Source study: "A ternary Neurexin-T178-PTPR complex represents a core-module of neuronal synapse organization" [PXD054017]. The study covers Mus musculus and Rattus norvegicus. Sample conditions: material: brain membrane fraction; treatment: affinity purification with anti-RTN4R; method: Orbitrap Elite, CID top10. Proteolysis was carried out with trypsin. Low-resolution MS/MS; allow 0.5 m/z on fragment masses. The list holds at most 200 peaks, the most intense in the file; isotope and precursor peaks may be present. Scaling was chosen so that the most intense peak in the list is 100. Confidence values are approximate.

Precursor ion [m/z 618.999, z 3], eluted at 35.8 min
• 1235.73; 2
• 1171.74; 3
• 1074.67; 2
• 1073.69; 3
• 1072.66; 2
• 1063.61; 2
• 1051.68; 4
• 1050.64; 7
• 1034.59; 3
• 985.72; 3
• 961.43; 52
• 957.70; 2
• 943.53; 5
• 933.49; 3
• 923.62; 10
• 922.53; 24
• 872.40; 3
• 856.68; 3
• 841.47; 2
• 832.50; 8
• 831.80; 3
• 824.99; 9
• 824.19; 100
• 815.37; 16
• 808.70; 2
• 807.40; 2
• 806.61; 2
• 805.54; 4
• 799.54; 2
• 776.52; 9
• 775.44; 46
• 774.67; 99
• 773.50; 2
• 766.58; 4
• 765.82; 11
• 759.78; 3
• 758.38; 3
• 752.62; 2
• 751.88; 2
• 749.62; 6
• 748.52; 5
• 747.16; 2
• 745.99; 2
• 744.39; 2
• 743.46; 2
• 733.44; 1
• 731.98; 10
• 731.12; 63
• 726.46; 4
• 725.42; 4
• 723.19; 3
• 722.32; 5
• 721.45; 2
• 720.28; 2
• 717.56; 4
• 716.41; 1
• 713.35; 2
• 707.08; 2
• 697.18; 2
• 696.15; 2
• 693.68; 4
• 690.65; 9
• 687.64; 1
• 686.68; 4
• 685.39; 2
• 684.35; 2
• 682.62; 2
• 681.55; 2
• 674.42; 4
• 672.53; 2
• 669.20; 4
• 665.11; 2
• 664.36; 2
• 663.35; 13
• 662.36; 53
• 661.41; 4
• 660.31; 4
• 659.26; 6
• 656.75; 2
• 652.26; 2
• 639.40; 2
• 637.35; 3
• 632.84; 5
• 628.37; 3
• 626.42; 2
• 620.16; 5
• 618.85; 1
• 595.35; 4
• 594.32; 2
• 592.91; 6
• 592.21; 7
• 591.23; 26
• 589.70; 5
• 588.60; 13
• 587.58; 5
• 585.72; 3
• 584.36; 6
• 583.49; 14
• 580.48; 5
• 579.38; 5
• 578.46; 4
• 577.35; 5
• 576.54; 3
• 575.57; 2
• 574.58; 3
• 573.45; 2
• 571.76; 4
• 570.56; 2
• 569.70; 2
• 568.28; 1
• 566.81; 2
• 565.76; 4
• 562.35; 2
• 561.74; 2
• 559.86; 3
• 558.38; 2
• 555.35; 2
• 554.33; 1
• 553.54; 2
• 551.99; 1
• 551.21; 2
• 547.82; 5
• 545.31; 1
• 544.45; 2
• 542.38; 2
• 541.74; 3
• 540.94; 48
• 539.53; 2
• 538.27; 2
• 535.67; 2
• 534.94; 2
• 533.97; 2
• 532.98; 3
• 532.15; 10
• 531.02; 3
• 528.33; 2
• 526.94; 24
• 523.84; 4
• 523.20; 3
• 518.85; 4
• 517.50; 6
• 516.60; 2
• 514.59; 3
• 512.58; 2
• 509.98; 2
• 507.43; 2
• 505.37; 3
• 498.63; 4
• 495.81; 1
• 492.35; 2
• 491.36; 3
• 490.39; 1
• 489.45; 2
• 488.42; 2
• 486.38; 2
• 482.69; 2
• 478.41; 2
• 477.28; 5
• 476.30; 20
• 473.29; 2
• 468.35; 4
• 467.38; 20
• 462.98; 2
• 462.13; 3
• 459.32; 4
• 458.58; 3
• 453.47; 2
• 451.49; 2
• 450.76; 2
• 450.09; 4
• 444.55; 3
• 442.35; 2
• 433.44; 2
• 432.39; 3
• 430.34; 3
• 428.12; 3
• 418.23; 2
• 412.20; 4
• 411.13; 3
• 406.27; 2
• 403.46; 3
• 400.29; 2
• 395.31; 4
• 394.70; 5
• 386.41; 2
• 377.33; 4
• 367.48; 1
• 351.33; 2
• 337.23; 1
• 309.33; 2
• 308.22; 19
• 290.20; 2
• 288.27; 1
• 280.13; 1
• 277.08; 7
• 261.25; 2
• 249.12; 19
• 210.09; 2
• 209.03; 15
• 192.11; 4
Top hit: AHVSPQK[Carbamidomethyl]QFIADSTLR (prob. 35%)
Measured neutral mass: 1853.975 Da
Fragment assignments: 209.03 is b2, 308.22 is b3, 395.31 is b4, 467.38 is b8^2, 476.30 is y4, 477.28 is y4 iso1, 540.94 is b9^2, 588.60 is b10-H2O^2, 591.23 is y5, 592.21 is y5 iso1, 662.36 is y6, 663.35 is y6 iso1, 690.65 is b12^2, 731.12 is y12^2, 774.67 is y13^2, 775.44 is y7, 776.52 is y7 iso1, 805.54 is b7, 806.61 is b7 iso1, 824.19 is y14^2, 922.53 is y8, 923.62 is y8 iso1, 933.49 is b8, 1050.64 is y9, 1051.68 is y9 iso1, 1235.73 is y10